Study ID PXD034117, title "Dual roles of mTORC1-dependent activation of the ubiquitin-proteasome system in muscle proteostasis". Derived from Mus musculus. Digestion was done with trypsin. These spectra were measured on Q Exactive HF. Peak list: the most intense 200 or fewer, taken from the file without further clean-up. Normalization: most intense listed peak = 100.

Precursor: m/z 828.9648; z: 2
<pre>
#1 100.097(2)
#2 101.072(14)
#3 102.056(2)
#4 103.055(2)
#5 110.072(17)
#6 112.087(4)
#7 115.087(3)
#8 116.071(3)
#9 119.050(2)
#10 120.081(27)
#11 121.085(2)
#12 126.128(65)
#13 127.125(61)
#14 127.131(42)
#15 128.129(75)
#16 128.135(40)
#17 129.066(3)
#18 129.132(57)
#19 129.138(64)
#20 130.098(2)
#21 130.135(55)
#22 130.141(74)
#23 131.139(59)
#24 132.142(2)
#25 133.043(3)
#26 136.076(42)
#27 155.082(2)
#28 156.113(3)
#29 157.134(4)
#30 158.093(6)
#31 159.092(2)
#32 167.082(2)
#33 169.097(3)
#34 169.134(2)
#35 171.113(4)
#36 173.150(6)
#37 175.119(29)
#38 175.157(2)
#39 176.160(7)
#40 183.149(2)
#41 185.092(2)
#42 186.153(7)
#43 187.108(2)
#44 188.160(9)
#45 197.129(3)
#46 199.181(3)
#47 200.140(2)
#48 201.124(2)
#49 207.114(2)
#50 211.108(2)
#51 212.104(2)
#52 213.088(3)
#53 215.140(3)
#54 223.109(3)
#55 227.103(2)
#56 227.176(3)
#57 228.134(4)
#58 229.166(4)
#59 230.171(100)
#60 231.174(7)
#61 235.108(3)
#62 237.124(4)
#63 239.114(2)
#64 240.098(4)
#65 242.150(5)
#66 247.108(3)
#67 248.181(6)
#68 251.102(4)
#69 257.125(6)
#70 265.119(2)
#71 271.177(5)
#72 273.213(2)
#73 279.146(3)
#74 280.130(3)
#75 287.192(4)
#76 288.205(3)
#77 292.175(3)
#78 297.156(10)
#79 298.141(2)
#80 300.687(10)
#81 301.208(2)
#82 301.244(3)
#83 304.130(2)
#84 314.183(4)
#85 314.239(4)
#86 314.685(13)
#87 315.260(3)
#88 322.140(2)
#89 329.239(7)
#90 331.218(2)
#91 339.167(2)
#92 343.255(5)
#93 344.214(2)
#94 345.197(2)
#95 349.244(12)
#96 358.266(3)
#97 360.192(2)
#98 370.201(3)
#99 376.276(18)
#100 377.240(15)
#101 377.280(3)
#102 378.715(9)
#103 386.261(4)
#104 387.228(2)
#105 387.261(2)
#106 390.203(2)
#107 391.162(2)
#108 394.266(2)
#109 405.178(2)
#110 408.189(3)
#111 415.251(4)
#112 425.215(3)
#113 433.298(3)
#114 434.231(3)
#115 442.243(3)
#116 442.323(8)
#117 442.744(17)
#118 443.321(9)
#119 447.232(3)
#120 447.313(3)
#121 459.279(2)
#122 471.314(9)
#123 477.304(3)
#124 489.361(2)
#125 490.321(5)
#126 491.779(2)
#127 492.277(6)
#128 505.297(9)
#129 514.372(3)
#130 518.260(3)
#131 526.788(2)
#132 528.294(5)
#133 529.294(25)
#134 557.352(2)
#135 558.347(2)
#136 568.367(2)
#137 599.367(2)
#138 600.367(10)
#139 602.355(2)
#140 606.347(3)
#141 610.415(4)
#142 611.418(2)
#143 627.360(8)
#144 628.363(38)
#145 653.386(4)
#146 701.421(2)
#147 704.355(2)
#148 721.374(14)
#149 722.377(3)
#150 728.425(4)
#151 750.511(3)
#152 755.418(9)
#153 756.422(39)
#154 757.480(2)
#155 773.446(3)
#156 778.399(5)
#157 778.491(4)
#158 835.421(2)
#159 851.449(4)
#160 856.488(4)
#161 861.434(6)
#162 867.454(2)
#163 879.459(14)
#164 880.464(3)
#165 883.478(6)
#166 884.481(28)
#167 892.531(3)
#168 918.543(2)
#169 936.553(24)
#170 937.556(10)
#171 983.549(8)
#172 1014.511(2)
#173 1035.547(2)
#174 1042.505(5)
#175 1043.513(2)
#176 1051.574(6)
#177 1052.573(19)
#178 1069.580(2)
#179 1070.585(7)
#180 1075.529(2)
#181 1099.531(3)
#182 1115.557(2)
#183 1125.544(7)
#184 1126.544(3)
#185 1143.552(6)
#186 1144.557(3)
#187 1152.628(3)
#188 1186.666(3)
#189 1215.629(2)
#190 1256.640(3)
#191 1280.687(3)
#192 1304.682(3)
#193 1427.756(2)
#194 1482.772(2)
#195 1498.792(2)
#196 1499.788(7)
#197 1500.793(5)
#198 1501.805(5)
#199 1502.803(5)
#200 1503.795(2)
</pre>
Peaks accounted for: 230.171 = cleaved tag | 128.129 = reporter | 130.141 = reporter | 126.128 = reporter | 129.138 = reporter | 127.125 = reporter | 131.139 = reporter | 129.132 = reporter | 130.135 = reporter | 136.076 = immonium Y | 127.131 = reporter | 128.135 = reporter | 175.119 = y1 | 120.081 = immonium F | 936.553 = y8 | 377.240 = b1 | 721.374 = b4 | 101.072 = immonium Q | 349.244 = a1 | 937.556 = y8 isotope | 505.297 = b2 | 231.174 = cleaved tag isotope | 1125.544 = b8-H2O | 1143.552 = b8 | 158.093 = y1-NH3 | 861.434 = b6-H2O | 1051.574 = y9 | 1042.505 = b7 | 271.177 = y2-NH3 | 778.399 = b5 | 778.491 = y6 | 112.087 = immonium R-NH3 | 722.377 = b4 isotope | 288.205 = y2 | 1126.544 = b8-H2O isotope | 1280.687 = y11 | 514.372 = y4 | 1144.557 = b8 isotope | 477.304 = a2 | 606.347 = b3 | 1152.628 = y10 | 1256.640 = b9 | 322.140 = int(GTY) | 1115.557 = a8 | 1043.513 = b7 isotope | 304.130 = int(GTY-H2O) | 121.085 = immonium F isotope | 918.543 = y8-H2O | 132.142 = reporter isotope | 1014.511 = a7
Proposed peptides:
* [TMT6plex]-FQTDGTYTLIIR (0.99)
Formula: C73[13C]4H122N17[15N]O22
Calculated monoisotopic mass: 1655.9086 Da
Error: +3.9 ppm
Matched intensity: 58%
Cleavages seen: 11 of 11
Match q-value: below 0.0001
Source protein: 26S proteasome non-ATPase regulatory subunit 3 (Psmd3, P14685)
Protein's organism: Mus musculus
Precursor neutral mass: 1655.915 Da
Order taken from the database: none